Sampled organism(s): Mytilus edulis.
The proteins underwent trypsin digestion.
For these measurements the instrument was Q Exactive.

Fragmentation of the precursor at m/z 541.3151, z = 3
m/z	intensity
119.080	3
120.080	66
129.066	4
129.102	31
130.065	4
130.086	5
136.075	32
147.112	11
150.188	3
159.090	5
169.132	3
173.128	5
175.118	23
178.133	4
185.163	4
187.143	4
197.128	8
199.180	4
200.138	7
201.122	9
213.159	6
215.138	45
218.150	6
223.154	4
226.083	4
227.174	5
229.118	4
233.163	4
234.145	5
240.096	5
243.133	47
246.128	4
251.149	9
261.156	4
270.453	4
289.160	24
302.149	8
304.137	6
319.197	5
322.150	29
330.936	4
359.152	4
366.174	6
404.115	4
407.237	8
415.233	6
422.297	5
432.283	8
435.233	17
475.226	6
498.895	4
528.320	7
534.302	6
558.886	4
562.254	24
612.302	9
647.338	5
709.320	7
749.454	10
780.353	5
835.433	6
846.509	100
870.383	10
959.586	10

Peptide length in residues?
Number of residues: 15.

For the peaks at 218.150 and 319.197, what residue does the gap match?
With a residue mass of 101.048, threonine (T) matches the gap of 101.047.

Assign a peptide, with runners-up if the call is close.
1) IEVPSHLPGFLLTAK (0.99)

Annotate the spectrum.
120.080: imm F
129.102: y1-H2O
130.086: y1-NH3
147.112: y1
169.132: internal-VP-CO
197.128: internal-VP
199.180: internal-LL-CO
200.138: y2-H2O
201.122: y2-NH3
215.138: a2
218.150: y2
223.154: internal-HL-CO
227.174: internal-LL
229.118: internal-EV
233.163: internal-FL-CO
243.133: b2
251.149: internal-HL
261.156: internal-FL
302.149: internal-PGF
304.137: internal-PSH-H2O
319.197: y3
322.150: internal-PSH
415.233: internal-LPGF
432.283: y4
435.233: internal-PSHL
528.320: internal-PGFLL
749.454: y7
846.509: y8
959.586: y9

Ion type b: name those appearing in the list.
b2.

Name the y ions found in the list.
y1, y2, y3, y4, y7, y8 and y9.

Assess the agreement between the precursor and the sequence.
m/z (calc) = 541.3153; error = -0.3 ppm.